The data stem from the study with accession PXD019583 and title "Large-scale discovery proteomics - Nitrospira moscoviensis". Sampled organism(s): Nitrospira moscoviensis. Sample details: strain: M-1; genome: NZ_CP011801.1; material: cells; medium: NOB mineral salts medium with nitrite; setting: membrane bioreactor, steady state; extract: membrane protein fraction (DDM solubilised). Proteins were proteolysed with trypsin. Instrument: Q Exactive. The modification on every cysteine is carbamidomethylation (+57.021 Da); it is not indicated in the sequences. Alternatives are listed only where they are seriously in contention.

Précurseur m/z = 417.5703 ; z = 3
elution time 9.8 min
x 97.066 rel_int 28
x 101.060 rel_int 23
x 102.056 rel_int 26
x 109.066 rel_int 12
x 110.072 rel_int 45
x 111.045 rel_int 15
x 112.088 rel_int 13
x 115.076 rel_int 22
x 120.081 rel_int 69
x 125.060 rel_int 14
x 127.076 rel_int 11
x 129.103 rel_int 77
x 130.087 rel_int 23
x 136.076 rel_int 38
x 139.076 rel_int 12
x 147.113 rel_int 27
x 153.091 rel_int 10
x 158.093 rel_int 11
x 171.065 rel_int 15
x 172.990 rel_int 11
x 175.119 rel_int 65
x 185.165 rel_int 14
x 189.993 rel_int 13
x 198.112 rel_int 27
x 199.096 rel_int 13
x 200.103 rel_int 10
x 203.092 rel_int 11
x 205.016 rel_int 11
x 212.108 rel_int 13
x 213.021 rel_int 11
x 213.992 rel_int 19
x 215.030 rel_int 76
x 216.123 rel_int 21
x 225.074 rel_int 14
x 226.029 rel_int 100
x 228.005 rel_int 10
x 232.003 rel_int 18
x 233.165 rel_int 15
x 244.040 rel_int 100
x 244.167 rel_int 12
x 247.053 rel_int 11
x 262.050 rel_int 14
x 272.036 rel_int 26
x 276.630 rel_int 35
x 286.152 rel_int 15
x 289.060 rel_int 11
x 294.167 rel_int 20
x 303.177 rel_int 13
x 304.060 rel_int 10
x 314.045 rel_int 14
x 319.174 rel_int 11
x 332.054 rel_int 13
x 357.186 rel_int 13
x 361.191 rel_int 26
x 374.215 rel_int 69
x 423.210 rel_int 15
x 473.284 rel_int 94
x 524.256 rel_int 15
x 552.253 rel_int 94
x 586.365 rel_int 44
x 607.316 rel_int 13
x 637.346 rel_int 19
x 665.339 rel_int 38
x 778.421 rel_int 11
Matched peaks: 175.119 [y1 +R]; 303.177 [y2 +Q]; 374.215 [y3 +A]; 473.284 [y4 +V]; 586.365 [y5 +L]; 294.167 [b2 +RH]; 423.210 [b3 +E]; 212.108 [b3++]; 552.253 [b4 +E]; 276.630 [b4++]; 665.339 [b5 +I]; 778.421 [b6 +L]; 158.093 [y1-NH3]; 286.152 [y2-NH3]; 357.186 [y3-NH3]; 139.076 [b2-NH3++]; 524.256 [a4]; 637.346 [a5]; 102.056 [imm E]; 110.072 [imm H]; 112.088 [imm R-NH3]
Sequences that fit:
- RHEEILVAQR 0.99
Mods: none
Precursor mass error: -0.0 ppm
Explained intensity: 40%
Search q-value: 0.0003
Species: Nitrospira moscoviensis
Precursor neutral mass: 1249.689 Da
Residues whose order the peaks leave open: R1-H2